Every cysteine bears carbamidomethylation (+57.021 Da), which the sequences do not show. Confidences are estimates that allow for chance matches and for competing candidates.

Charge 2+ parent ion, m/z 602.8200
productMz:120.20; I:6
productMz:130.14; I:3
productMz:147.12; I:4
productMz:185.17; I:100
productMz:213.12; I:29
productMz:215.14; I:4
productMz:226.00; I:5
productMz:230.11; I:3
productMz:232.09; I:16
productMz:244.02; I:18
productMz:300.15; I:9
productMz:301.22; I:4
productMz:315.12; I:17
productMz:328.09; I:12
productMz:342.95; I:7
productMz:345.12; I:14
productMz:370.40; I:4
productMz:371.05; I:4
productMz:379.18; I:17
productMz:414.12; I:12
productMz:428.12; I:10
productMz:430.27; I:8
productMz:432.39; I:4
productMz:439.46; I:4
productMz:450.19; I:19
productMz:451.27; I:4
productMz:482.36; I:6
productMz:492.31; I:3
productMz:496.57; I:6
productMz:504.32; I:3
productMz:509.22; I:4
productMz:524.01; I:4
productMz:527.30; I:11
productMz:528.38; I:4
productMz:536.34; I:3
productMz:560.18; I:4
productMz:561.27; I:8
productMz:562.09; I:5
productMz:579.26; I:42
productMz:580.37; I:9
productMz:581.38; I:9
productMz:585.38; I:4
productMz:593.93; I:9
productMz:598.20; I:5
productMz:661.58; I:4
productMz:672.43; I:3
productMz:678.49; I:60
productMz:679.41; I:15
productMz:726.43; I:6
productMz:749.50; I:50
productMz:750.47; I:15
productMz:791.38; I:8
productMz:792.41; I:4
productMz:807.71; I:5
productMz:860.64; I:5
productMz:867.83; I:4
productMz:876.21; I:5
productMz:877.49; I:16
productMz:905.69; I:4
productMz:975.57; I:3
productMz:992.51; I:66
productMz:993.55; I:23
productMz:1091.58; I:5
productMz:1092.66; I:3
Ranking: {"IVDQAVEAFGR": 0.99}
PTMs: none
Formula: C53H85N15O17
Calculated mass: 1203.6248 Da
Bonds covered: 9 of 10
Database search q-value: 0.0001
Stretches of unproven order: G10-R11
Fragment ions: 232.09 [y2]; 379.18 [y3]; 450.19 [y4]; 579.26 [y5]; 678.49 [y6]; 749.50 [y7]; 877.49 [y8]; 992.51 [y9]; 1091.58 [y10]; 213.12 [b2]; 328.09 [b3]; 527.30 [b5]; 215.14 [y2-NH3]; 561.27 [y5-H2O]; 509.22 [b5-H2O]; 185.17 [a2]; 300.15 [a3]; 428.12 [a4]; 593.93 [prec-H2O++]; 120.20 [imm. F]; 451.27 [y4 isotope]; 528.38 [b5 isotope]; 580.37 [y5 isotope]; 679.41 [y6 isotope]; 750.47 [y7 isotope]; 993.55 [y9 isotope]; 1092.66 [y10 isotope]

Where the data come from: Origin (species): Methylorubrum extorquens PA1. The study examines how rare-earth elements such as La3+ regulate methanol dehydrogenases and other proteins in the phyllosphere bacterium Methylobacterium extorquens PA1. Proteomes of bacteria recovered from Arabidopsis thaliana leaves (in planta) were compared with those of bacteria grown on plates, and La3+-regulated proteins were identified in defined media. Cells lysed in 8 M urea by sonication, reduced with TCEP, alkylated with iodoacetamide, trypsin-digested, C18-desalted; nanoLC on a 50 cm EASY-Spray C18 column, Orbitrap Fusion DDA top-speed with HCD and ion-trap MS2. Sample details: strain: PA1; material: bacterial cells; setting: in planta (Arabidopsis thaliana phyllosphere). Proteolytic enzyme: trypsin. Run on Orbitrap Fusion, fragmented with HCD. MS2 resolution: low (0.5 m/z tolerance).